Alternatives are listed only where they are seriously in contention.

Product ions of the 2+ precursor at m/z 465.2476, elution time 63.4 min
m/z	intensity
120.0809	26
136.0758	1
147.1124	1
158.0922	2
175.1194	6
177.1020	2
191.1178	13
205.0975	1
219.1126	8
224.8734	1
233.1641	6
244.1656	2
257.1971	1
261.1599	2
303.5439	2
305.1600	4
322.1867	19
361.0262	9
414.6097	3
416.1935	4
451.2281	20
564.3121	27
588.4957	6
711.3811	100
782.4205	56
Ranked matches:
#1 FAFIEFR (confident)
Formula: C47H64N10O10
Theoretical neutral mass: 928.4807 Da
Precursor error: -0.0 ppm
Share of listed intensity explained: 89%
Backbone bonds with an ion: 6 of 6
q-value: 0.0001
Source protein: RRM domain-containing protein (CHLRE_12g549100v5, A0A2K3D6A2)
Fragment assignments: 120.0809 [Imm-F] | 158.0922 [y1-NH3] | 175.1194 [y1] | 191.1178 [a2] | 219.1126 [b2] | 233.1641 [FI-CO internal] | 261.1599 [FI internal] | 305.1600 [y2-NH3] | 322.1867 [y2] | 451.2281 [y3] | 564.3121 [y4] | 711.3811 [y5] | 782.4205 [y6]

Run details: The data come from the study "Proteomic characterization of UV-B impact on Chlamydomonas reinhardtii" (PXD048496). Derived from Chlamydomonas reinhardtii. Experimental condition: material: cells, membrane-enriched pellet; treatment: control (UV-B blocked); time: 16 h; medium: High Salt Medium. Digestion: trypsin. Instrument of acquisition: Q Exactive HF.